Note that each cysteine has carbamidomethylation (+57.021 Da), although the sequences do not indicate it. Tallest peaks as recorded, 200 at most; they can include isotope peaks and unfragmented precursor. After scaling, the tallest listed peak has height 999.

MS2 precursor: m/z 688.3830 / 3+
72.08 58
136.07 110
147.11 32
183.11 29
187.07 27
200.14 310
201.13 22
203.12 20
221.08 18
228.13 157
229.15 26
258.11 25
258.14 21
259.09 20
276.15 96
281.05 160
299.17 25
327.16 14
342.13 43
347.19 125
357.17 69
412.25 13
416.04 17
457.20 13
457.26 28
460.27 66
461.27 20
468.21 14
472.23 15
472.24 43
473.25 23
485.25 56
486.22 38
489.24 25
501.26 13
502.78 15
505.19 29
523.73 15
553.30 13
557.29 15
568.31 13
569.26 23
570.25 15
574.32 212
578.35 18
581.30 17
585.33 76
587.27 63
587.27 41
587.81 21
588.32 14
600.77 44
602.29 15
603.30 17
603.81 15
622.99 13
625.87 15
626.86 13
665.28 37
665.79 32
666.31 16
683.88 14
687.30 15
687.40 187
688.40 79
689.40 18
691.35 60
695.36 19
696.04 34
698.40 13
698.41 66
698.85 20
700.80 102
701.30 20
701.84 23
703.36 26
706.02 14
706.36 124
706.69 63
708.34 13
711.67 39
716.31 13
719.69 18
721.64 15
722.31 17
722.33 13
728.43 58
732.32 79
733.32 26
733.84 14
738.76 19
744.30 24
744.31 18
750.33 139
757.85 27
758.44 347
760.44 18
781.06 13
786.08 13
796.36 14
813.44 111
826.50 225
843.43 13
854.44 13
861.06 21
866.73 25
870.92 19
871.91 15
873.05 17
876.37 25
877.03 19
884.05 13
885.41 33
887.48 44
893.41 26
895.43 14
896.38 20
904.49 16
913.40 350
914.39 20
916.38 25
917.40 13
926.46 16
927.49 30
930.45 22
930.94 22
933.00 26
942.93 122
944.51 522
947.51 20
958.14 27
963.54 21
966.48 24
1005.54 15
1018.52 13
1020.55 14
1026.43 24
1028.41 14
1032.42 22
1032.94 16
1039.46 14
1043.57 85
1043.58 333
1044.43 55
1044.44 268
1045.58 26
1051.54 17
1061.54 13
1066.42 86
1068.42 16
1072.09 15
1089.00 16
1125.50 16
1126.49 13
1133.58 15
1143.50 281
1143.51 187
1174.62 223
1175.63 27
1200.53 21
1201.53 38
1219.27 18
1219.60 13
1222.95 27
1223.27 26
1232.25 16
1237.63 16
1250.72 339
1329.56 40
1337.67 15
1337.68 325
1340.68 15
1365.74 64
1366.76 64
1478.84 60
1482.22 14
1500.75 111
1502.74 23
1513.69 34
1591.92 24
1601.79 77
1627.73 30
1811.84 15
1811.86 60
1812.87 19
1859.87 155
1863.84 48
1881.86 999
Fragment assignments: 460.27 y4 | 461.27 y4 isotope | 472.24 b5 | 585.33 b6 | 625.87 y12(2+) | 698.41 b7 | 813.44 b8 | 826.50 y8 | 1237.63 b12 | 1250.72 y12 | 1365.74 y13 | 1366.76 y13 isotope | 1478.84 y14 | 1591.92 y15
Best match: GDSIVIIDPPMVPGLVEAIK 90%
Modifications: none
Mass error: -5.4 ppm
Intensity explained: 11%
Cleavages seen: 6 of 19
Observed mass: 2062.127 Da
Residues the ladder does not order: G1-V5, P9-V12, P13-V16, E17-K20

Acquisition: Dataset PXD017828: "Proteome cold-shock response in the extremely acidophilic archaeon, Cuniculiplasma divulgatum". Species of origin: Cuniculiplasma divulgatum. Recorded for this sample: strain: S5 (JCM 30642T); material: cells; medium: modified DSMZ medium 88. The digesting enzyme was trypsin.